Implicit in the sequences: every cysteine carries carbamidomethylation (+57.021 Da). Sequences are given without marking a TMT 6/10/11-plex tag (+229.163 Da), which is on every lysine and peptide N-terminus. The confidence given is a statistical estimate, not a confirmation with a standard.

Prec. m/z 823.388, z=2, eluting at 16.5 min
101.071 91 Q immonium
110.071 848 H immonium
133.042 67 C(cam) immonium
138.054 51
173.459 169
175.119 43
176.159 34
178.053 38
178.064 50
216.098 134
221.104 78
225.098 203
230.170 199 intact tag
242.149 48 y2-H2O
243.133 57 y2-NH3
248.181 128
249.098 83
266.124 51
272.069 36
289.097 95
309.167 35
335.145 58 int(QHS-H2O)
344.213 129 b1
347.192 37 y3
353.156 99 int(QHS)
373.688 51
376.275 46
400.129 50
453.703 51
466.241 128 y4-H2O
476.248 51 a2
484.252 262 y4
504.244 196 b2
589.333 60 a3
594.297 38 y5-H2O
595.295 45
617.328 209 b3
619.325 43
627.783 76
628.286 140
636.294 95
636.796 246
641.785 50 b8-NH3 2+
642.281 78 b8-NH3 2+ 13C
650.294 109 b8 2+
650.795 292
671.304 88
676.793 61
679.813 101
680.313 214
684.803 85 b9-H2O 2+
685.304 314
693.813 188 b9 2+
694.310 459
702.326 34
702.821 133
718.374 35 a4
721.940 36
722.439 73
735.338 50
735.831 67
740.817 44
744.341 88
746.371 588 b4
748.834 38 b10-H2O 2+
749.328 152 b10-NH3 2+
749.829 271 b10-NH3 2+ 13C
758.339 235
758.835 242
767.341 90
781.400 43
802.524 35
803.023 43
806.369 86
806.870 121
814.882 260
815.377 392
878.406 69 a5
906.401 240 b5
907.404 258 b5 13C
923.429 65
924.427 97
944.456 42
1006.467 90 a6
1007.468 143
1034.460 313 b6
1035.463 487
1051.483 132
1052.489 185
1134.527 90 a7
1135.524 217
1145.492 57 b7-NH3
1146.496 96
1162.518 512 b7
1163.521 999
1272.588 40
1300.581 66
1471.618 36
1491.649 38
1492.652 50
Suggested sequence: NCLECQQHSQL
Chance of being right: 99%
Runners-up: -
Modified residues: only the fixed ones | Intensity explained: 41% | Backbone bonds with an ion: 9 of 10 | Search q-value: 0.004 | Protein match: Lipopolysaccharide-responsive and beige-like anchor protein (LRBA, P50851) | Protein positions: 1454-1464 | Taxon: Homo sapiens

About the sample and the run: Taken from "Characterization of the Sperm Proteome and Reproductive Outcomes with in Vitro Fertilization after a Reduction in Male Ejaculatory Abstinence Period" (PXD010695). Organism(s): Homo sapiens. Experimental condition: material: sperm from semen; clinical group: normal. Digestion enzyme: trypsin. MS/MS on Orbitrap Fusion, fragmentation by HCD.